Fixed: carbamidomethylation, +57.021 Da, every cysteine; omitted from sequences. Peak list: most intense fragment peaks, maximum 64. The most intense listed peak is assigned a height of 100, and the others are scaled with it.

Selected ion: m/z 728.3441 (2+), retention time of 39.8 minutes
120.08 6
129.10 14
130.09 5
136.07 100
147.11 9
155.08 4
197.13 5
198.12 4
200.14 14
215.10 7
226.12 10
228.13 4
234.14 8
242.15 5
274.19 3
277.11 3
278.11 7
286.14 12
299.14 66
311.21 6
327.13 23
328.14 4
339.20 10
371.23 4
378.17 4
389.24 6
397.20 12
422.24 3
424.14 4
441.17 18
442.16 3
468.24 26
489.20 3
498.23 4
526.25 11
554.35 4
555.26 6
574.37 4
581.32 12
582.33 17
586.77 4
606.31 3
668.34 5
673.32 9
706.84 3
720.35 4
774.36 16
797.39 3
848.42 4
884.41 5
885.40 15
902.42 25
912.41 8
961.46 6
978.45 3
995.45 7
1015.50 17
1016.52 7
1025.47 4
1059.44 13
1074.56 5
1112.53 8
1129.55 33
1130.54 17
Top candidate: YYNIQTFEYSK [99%]
Mods: none | Precursor error: +1.3 ppm | Explained intensity: 64% | Protein match: CED-5 (ced-5, G5EEN3) | Location: 1443-1453 | Order not fixed by the main ion series: none
Labelled peaks:
120.08 6 F immonium
129.10 14 y1-18
130.09 5 y1-17
136.07 100 Y immonium
147.11 9 y1
155.08 4 none
197.13 5 none
198.12 4 none
200.14 14 internal-NI-28
215.10 7 none
226.12 10 none
228.13 4 internal-NI
234.14 8 y2
242.15 5 internal-IQ
274.19 3 none
277.11 3 none
278.11 7 internal-YN
286.14 12 none
299.14 66 a2
311.21 6 none
327.13 23 b2
328.14 4 none
339.20 10 none
371.23 4 none
378.17 4 internal-TFE
389.24 6 none
397.20 12 y3
422.24 3 none
424.14 4 b3-17
441.17 18 b3
442.16 3 none
468.24 26 none
489.20 3 none
498.23 4 none
526.25 11 y4
554.35 4 none
555.26 6 none
574.37 4 none
581.32 12 none
582.33 17 none
586.77 4 none
606.31 3 none
668.34 5 none
673.32 9 y5
706.84 3 none
720.35 4 none
774.36 16 y6
797.39 3 none
848.42 4 none
884.41 5 y7-18
885.40 15 y7-17
902.42 25 y7
912.41 8 b7-18
961.46 6 none
978.45 3 none
995.45 7 none
1015.50 17 y8
1016.52 7 none
1025.47 4 none
1059.44 13 none
1074.56 5 none
1112.53 8 y9-17
1129.55 33 y9
1130.54 17 none

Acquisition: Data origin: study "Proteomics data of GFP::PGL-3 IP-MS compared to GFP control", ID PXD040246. Species of origin: Caenorhabditis elegans. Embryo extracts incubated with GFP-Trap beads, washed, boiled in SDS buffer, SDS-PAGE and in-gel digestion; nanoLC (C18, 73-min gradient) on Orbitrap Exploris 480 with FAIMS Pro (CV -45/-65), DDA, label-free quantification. Sample details: material: embryos; treatment: heat stress (26 °C); extract: GFP-Trap immunoprecipitation. Proteins were digested with trypsin. Which instrument and fragmentation? Orbitrap Exploris 480 and HCD.